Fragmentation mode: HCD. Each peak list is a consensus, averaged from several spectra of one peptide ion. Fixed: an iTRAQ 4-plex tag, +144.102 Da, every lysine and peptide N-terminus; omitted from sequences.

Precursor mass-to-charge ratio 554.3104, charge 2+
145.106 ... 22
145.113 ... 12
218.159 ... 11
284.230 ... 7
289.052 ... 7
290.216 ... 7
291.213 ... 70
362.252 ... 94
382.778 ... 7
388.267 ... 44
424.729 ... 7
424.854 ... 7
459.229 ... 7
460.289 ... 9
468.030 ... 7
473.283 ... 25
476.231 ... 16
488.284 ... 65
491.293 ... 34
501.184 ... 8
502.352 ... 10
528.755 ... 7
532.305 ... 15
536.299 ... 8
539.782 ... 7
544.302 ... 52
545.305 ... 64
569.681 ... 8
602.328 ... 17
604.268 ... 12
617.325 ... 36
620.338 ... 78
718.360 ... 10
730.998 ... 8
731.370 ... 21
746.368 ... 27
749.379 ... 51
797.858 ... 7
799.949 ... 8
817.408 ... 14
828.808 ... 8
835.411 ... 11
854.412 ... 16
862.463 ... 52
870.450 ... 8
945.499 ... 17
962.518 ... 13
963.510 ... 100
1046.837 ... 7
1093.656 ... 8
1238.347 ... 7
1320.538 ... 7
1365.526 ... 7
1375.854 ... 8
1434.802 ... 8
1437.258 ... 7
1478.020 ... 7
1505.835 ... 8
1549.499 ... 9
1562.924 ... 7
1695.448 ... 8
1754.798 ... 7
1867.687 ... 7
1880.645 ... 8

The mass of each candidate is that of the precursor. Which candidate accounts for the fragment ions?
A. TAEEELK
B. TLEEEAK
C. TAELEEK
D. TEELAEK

(B)
Looking at matched b and y ions, we get 3 for A, 10 for B, 3 for C and 5 for D.

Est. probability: 99%
Marked peaks: 145.106 cleaved tag; 218.159 a1; 291.213 y1; 362.252 y2; 460.289 a3; 473.283 y3-H2O; 488.284 b3; 491.293 y3; 545.305 parent-H2O++; 602.328 y4-H2O; 617.325 b4; 620.338 y4; 731.370 y5-H2O; 746.368 b5; 749.379 y5; 817.408 b6; 862.463 y6